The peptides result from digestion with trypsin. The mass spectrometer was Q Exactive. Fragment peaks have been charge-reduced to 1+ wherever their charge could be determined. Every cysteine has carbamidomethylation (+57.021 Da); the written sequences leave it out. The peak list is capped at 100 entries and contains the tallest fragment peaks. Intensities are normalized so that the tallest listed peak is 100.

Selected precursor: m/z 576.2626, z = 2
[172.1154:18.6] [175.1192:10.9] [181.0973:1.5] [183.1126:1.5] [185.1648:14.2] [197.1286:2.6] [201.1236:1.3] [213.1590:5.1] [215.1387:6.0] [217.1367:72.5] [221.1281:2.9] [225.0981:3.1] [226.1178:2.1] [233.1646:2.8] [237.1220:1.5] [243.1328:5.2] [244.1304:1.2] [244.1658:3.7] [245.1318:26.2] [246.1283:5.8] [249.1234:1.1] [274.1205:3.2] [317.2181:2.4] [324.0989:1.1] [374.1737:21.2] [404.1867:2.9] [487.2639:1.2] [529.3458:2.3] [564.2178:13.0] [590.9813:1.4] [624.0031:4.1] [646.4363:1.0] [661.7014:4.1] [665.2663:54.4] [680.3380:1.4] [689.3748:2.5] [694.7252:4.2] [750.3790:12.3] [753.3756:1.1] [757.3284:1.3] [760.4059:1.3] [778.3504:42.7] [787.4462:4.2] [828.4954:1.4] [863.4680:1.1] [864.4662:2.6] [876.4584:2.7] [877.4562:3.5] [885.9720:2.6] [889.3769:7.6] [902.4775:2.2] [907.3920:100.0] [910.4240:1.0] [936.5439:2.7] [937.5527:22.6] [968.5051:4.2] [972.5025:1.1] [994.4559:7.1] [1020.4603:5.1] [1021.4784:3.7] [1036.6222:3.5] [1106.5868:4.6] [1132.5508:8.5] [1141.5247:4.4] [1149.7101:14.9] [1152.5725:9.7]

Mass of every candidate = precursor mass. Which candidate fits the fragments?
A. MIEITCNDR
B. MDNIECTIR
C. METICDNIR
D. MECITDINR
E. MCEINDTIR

Answer: A, MIEITCNDR. In terms of matched b and y ions, the counts are 8 for A, 2 for B, 2 for C, 2 for D and 2 for E.

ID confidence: secure, 99%
What each peak is: 175.1192 y1, 197.1286 IT-H2O internal, 215.1387 IT internal, 217.1367 a2, 243.1328 IE internal, 245.1318 b2, 374.1737 b3, 404.1867 y3, 564.2178 y4, 665.2663 y5, 778.3504 y6, 889.3769 y7-H2O, 907.3920 y7